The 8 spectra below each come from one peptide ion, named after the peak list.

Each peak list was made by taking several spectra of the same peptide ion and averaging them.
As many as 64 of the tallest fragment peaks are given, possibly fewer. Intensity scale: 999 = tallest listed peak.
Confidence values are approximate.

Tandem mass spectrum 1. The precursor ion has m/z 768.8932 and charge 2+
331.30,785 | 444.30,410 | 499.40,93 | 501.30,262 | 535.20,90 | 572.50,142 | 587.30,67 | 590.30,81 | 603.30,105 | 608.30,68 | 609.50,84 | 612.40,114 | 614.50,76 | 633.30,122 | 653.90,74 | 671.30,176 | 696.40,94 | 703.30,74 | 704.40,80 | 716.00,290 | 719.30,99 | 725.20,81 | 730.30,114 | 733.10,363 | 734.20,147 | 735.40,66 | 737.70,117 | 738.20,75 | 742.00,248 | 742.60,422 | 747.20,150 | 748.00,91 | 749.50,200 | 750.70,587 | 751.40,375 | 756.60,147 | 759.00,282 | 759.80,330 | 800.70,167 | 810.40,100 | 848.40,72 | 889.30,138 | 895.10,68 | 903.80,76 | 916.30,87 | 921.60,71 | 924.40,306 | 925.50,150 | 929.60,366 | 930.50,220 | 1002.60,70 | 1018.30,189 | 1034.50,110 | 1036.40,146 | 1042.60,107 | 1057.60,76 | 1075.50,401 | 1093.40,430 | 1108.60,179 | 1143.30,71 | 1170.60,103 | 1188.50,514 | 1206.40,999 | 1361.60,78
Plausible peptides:
  ETYTLEEGLGLPSK (0.99)
Organism: Schizosaccharomyces pombe
Interpreted peaks:
331.30,785 y3 | 444.30,410 y4 | 499.40,93 ? | 501.30,262 y5 | 535.20,90 ? | 572.50,142 y11++ | 587.30,67 ? | 590.30,81 b5-H2O | 603.30,105 ? | 608.30,68 b5 | 609.50,84 ? | 612.40,114 ? | 614.50,76 y6 | 633.30,122 ? | 653.90,74 y12++ | 671.30,176 y7 | 696.40,94 ? | 703.30,74 ? | 704.40,80 y13++ | 716.00,290 ? | 719.30,99 b6-H2O | 725.20,81 ? | 730.30,114 ? | 733.10,363 ? | 734.20,147 ? | 735.40,66 ? | 737.70,117 ? | 738.20,75 ? | 742.00,248 ? | 742.60,422 ? | 747.20,150 ? | 748.00,91 ? | 749.50,200 ? | 750.70,587 ? | 751.40,375 ? | 756.60,147 ? | 759.00,282 ? | 759.80,330 p-H2O++ | 800.70,167 y8 | 810.40,100 ? | 848.40,72 b7-H2O | 889.30,138 ? | 895.10,68 ? | 903.80,76 ? | 916.30,87 ? | 921.60,71 ? | 924.40,306 ? | 925.50,150 ? | 929.60,366 y9 | 930.50,220 y9 isotope | 1002.60,70 ? | 1018.30,189 ? | 1034.50,110 ? | 1036.40,146 b9 | 1042.60,107 y10 | 1057.60,76 ? | 1075.50,401 b10-H2O | 1093.40,430 b10 | 1108.60,179 ? | 1143.30,71 ? | 1170.60,103 ? | 1188.50,514 b11-H2O | 1206.40,999 b11 | 1361.60,78 ?

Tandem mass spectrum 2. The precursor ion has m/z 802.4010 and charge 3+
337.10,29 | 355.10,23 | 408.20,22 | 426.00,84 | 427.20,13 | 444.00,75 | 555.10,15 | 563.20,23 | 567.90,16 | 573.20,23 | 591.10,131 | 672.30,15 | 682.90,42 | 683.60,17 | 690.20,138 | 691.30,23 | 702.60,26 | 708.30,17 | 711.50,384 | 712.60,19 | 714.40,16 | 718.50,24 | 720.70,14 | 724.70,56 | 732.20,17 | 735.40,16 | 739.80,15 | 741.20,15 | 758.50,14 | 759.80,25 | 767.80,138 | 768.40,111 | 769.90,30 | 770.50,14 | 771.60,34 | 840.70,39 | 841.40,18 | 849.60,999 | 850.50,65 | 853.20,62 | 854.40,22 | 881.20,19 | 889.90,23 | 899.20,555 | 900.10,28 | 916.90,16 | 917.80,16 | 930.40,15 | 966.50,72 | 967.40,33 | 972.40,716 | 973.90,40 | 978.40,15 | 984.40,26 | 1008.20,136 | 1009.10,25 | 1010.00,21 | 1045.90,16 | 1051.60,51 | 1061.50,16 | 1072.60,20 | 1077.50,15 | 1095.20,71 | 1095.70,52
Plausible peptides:
  ESSSAFVYLGTEWVNNPVIHR (0.99)
Organism: Schizosaccharomyces pombe
Interpreted peaks:
337.10,29 ? | 355.10,23 ? | 408.20,22 y3-NH3 | 426.00,84 ? | 427.20,13 ? | 444.00,75 ? | 555.10,15 ? | 563.20,23 ? | 567.90,16 ? | 573.20,23 ? | 591.10,131 b6-H2O | 672.30,15 ? | 682.90,42 y11++ | 683.60,17 ? | 690.20,138 b7-H2O | 691.30,23 b7-H2O isotope | 702.60,26 ? | 708.30,17 ? | 711.50,384 y12++ | 712.60,19 ? | 714.40,16 ? | 718.50,24 ? | 720.70,14 ? | 724.70,56 ? | 732.20,17 ? | 735.40,16 ? | 739.80,15 ? | 741.20,15 ? | 758.50,14 ? | 759.80,25 ? | 767.80,138 y13++ | 768.40,111 ? | 769.90,30 b14-H2O++ | 770.50,14 ? | 771.60,34 ? | 840.70,39 ? | 841.40,18 ? | 849.60,999 y7 or y14++ | 850.50,65 ? | 853.20,62 ? | 854.40,22 ? | 881.20,19 ? | 889.90,23 ? | 899.20,555 y15++ | 900.10,28 ? | 916.90,16 ? | 917.80,16 ? | 930.40,15 ? | 966.50,72 b9-H2O | 967.40,33 b9-H2O isotope | 972.40,716 y16++ | 973.90,40 ? | 978.40,15 ? | 984.40,26 b9 | 1008.20,136 y17++ | 1009.10,25 ? | 1010.00,21 ? | 1045.90,16 ? | 1051.60,51 y18++ | 1061.50,16 ? | 1072.60,20 ? | 1077.50,15 ? | 1095.20,71 y19++ | 1095.70,52 ?

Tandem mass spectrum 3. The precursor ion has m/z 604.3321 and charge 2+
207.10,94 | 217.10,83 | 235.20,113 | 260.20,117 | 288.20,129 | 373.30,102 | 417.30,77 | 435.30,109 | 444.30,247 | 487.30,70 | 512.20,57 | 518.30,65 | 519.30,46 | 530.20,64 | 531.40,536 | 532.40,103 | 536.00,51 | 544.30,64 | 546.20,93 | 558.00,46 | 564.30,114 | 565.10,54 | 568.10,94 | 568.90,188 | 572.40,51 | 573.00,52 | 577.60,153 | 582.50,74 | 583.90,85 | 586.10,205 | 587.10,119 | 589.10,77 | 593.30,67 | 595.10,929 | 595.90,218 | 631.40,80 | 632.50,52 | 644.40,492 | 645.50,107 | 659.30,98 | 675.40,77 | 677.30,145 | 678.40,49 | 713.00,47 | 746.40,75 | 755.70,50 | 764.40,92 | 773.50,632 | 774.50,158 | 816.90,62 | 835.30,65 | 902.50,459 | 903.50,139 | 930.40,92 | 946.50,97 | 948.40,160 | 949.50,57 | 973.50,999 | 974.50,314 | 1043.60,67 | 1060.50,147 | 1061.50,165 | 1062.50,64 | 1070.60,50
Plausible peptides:
  FSAEELSAILK (0.99)
Organism: Schizosaccharomyces pombe
Interpreted peaks:
207.10,94 a2 | 217.10,83 b2-H2O | 235.20,113 b2 | 260.20,117 y2 | 288.20,129 b3-H2O | 373.30,102 y3 | 417.30,77 b4-H2O | 435.30,109 b4 | 444.30,247 y4 | 487.30,70 y9++ | 512.20,57 ? | 518.30,65 ? | 519.30,46 ? | 530.20,64 ? | 531.40,536 y5 | 532.40,103 y5 isotope | 536.00,51 ? | 544.30,64 ? | 546.20,93 b5-H2O | 558.00,46 ? | 564.30,114 b5 | 565.10,54 ? | 568.10,94 ? | 568.90,188 ? | 572.40,51 ? | 573.00,52 ? | 577.60,153 ? | 582.50,74 ? | 583.90,85 ? | 586.10,205 ? | 587.10,119 ? | 589.10,77 ? | 593.30,67 ? | 595.10,929 p-H2O++ | 595.90,218 ? | 631.40,80 ? | 632.50,52 ? | 644.40,492 y6 | 645.50,107 y6 isotope | 659.30,98 b6-H2O | 675.40,77 ? | 677.30,145 b6 | 678.40,49 b6 isotope | 713.00,47 ? | 746.40,75 b7-H2O | 755.70,50 ? | 764.40,92 b7 | 773.50,632 y7 | 774.50,158 y7 isotope | 816.90,62 ? | 835.30,65 b8 | 902.50,459 y8 | 903.50,139 y8 isotope | 930.40,92 b9-H2O | 946.50,97 ? | 948.40,160 b9 | 949.50,57 b9 isotope | 973.50,999 y9 | 974.50,314 y9 isotope | 1043.60,67 ? | 1060.50,147 y10 | 1061.50,165 b10 | 1062.50,64 b10 isotope | 1070.60,50 ?

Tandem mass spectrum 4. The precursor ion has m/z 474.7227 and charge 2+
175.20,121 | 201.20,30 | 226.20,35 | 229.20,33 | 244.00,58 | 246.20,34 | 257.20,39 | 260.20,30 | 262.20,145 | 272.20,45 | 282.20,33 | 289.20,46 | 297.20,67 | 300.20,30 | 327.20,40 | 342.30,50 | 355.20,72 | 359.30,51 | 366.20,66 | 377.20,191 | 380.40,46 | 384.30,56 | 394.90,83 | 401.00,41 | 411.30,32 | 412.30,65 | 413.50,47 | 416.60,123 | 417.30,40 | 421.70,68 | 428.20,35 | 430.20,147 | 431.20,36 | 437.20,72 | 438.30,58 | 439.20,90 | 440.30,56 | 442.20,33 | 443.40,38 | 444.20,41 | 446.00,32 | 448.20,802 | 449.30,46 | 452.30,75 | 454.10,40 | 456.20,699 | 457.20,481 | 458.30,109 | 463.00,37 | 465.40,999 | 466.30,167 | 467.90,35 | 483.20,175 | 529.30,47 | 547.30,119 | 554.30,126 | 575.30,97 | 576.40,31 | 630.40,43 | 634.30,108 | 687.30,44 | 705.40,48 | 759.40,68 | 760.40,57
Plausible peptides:
  ENASVADSR (0.99)
Organism: Schizosaccharomyces pombe
Interpreted peaks:
175.20,121 y1 | 201.20,30 ? | 226.20,35 ? | 229.20,33 ? | 244.00,58 ? | 246.20,34 ? | 257.20,39 ? | 260.20,30 ? | 262.20,145 y2 | 272.20,45 ? | 282.20,33 ? | 289.20,46 ? | 297.20,67 b3-H2O | 300.20,30 ? | 327.20,40 ? | 342.30,50 ? | 355.20,72 ? | 359.30,51 ? | 366.20,66 ? | 377.20,191 y3 | 380.40,46 ? | 384.30,56 ? | 394.90,83 ? | 401.00,41 ? | 411.30,32 ? | 412.30,65 ? | 413.50,47 ? | 416.60,123 ? | 417.30,40 ? | 421.70,68 ? | 428.20,35 ? | 430.20,147 y4-H2O | 431.20,36 ? | 437.20,72 ? | 438.30,58 ? | 439.20,90 ? | 440.30,56 ? | 442.20,33 ? | 443.40,38 ? | 444.20,41 ? | 446.00,32 ? | 448.20,802 y4 | 449.30,46 y4 isotope | 452.30,75 ? | 454.10,40 ? | 456.20,699 ? | 457.20,481 ? | 458.30,109 ? | 463.00,37 ? | 465.40,999 p-H2O++ | 466.30,167 ? | 467.90,35 ? | 483.20,175 b5-H2O | 529.30,47 y5-H2O | 547.30,119 y5 | 554.30,126 b6-H2O | 575.30,97 ? | 576.40,31 ? | 630.40,43 ? | 634.30,108 y6 | 687.30,44 b7 | 705.40,48 y7 | 759.40,68 ? | 760.40,57 ?

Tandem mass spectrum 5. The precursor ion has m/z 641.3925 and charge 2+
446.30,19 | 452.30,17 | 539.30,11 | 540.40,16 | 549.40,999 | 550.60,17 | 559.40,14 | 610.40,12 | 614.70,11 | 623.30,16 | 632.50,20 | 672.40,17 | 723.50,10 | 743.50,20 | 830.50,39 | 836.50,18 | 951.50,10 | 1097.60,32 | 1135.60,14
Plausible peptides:
  AILTVLPKDPSK (0.90)
Organism: Schizosaccharomyces pombe
Interpreted peaks:
446.30,19 ? | 452.30,17 ? | 539.30,11 ? | 540.40,16 ? | 549.40,999 y10++ | 550.60,17 ? | 559.40,14 ? | 610.40,12 ? | 614.70,11 ? | 623.30,16 ? | 632.50,20 p-H2O++ | 672.40,17 ? | 723.50,10 ? | 743.50,20 ? | 830.50,39 ? | 836.50,18 b8 | 951.50,10 b9 | 1097.60,32 y10 | 1135.60,14 b11

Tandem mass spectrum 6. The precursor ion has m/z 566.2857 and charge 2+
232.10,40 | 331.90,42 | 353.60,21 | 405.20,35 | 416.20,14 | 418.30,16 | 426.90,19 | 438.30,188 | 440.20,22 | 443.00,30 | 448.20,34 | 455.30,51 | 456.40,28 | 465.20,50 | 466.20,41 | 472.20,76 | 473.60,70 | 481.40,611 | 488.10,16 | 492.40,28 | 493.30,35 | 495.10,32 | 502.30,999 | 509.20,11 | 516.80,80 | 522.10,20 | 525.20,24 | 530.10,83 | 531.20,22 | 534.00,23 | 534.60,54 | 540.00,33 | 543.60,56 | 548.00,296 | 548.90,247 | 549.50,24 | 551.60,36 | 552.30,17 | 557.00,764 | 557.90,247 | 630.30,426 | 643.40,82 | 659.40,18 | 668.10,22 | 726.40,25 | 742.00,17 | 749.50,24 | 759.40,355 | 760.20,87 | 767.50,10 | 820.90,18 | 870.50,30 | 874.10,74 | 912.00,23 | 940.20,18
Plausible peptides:
  GLSDEKPETR (0.98)
Organism: Schizosaccharomyces pombe
Interpreted peaks:
232.10,40 ? | 331.90,42 ? | 353.60,21 ? | 405.20,35 y3 | 416.20,14 ? | 418.30,16 ? | 426.90,19 ? | 438.30,188 ? | 440.20,22 ? | 443.00,30 ? | 448.20,34 ? | 455.30,51 ? | 456.40,28 ? | 465.20,50 ? | 466.20,41 ? | 472.20,76 ? | 473.60,70 ? | 481.40,611 y8++ | 488.10,16 ? | 492.40,28 ? | 493.30,35 ? | 495.10,32 ? | 502.30,999 y4 | 509.20,11 ? | 516.80,80 ? | 522.10,20 ? | 525.20,24 ? | 530.10,83 ? | 531.20,22 ? | 534.00,23 ? | 534.60,54 ? | 540.00,33 ? | 543.60,56 ? | 548.00,296 ? | 548.90,247 ? | 549.50,24 ? | 551.60,36 ? | 552.30,17 ? | 557.00,764 p-H2O++ | 557.90,247 ? | 630.30,426 y5 or b6 | 643.40,82 ? | 659.40,18 ? | 668.10,22 ? | 726.40,25 ? | 742.00,17 ? | 749.50,24 ? | 759.40,355 y6 | 760.20,87 ? | 767.50,10 ? | 820.90,18 ? | 870.50,30 ? | 874.10,74 ? | 912.00,23 ? | 940.20,18 ?

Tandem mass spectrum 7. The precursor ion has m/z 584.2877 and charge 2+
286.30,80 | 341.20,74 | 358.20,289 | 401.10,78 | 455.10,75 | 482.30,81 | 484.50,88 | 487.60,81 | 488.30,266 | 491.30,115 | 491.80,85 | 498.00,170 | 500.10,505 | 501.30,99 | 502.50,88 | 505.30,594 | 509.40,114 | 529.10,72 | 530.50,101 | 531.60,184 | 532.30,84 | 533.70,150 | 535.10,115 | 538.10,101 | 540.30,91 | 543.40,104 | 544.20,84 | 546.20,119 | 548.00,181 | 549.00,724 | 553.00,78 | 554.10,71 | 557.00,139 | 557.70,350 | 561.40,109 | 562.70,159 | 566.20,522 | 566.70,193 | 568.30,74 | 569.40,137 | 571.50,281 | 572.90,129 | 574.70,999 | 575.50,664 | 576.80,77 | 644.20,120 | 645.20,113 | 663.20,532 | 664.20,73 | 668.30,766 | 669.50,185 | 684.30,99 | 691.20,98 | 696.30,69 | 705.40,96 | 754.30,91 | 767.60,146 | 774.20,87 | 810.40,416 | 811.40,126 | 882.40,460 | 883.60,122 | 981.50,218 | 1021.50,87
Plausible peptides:
  GEVDVYFPNK (0.99)
Organism: Schizosaccharomyces pombe
Interpreted peaks:
286.30,80 ? | 341.20,74 y3-NH3 | 358.20,289 y3 | 401.10,78 b4 | 455.10,75 ? | 482.30,81 b5-H2O or y8-H2O++ | 484.50,88 ? | 487.60,81 ? | 488.30,266 ? | 491.30,115 y8++ | 491.80,85 ? | 498.00,170 ? | 500.10,505 b5 | 501.30,99 b5 isotope | 502.50,88 ? | 505.30,594 y4 | 509.40,114 ? | 529.10,72 ? | 530.50,101 ? | 531.60,184 ? | 532.30,84 ? | 533.70,150 ? | 535.10,115 ? | 538.10,101 ? | 540.30,91 ? | 543.40,104 ? | 544.20,84 ? | 546.20,119 ? | 548.00,181 ? | 549.00,724 ? | 553.00,78 ? | 554.10,71 ? | 557.00,139 ? | 557.70,350 ? | 561.40,109 ? | 562.70,159 ? | 566.20,522 ? | 566.70,193 ? | 568.30,74 ? | 569.40,137 ? | 571.50,281 ? | 572.90,129 ? | 574.70,999 ? | 575.50,664 ? | 576.80,77 ? | 644.20,120 ? | 645.20,113 ? | 663.20,532 b6 | 664.20,73 b6 isotope | 668.30,766 y5 | 669.50,185 ? | 684.30,99 ? | 691.20,98 ? | 696.30,69 ? | 705.40,96 ? | 754.30,91 ? | 767.60,146 ? | 774.20,87 ? | 810.40,416 b7 | 811.40,126 b7 isotope | 882.40,460 y7 | 883.60,122 y7 isotope | 981.50,218 y8 | 1021.50,87 b9

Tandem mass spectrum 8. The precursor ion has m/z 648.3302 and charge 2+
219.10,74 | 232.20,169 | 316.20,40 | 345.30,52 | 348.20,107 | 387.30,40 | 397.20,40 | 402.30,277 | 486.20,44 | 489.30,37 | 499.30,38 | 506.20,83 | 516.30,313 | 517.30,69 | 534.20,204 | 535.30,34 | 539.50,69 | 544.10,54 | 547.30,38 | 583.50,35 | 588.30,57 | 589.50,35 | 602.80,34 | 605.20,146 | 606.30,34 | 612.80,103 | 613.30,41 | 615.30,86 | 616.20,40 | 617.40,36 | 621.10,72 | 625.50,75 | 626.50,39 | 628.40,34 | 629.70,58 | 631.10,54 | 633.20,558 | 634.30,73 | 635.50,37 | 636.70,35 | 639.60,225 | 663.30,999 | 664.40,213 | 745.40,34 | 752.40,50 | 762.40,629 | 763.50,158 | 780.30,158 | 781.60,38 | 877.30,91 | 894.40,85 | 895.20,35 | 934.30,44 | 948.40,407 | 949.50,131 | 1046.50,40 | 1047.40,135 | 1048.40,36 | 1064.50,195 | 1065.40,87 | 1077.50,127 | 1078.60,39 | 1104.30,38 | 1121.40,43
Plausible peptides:
  FAEWVFNGIGR (0.99)
Organism: Schizosaccharomyces pombe
Interpreted peaks:
219.10,74 b2 | 232.20,169 y2 | 316.20,40 ? | 345.30,52 y3 | 348.20,107 b3 | 387.30,40 ? | 397.20,40 ? | 402.30,277 y4 | 486.20,44 ? | 489.30,37 ? | 499.30,38 y5-NH3 | 506.20,83 a4 | 516.30,313 y5 | 517.30,69 y5 isotope | 534.20,204 b4 | 535.30,34 b4 isotope | 539.50,69 ? | 544.10,54 ? | 547.30,38 ? | 583.50,35 ? | 588.30,57 ? | 589.50,35 ? | 602.80,34 ? | 605.20,146 ? | 606.30,34 ? | 612.80,103 ? | 613.30,41 ? | 615.30,86 b5-H2O | 616.20,40 b5-H2O isotope | 617.40,36 ? | 621.10,72 ? | 625.50,75 ? | 626.50,39 ? | 628.40,34 ? | 629.70,58 ? | 631.10,54 ? | 633.20,558 b5 | 634.30,73 b5 isotope | 635.50,37 ? | 636.70,35 ? | 639.60,225 p-H2O++ | 663.30,999 y6 | 664.40,213 y6 isotope | 745.40,34 y7-NH3 | 752.40,50 a6 | 762.40,629 y7 | 763.50,158 y7 isotope | 780.30,158 b6 | 781.60,38 ? | 877.30,91 b7-NH3 | 894.40,85 b7 | 895.20,35 ? | 934.30,44 b8-NH3 | 948.40,407 y8 | 949.50,131 y8 isotope | 1046.50,40 b9-H2O | 1047.40,135 b9-NH3 | 1048.40,36 b9-NH3 isotope | 1064.50,195 b9 | 1065.40,87 b9 isotope | 1077.50,127 y9 | 1078.60,39 y9 isotope | 1104.30,38 ? | 1121.40,43 b10

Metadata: Sampled organism(s): Schizosaccharomyces pombe. Fragmentation method: CID. Fragment m/z values are accurate only to about 0.5.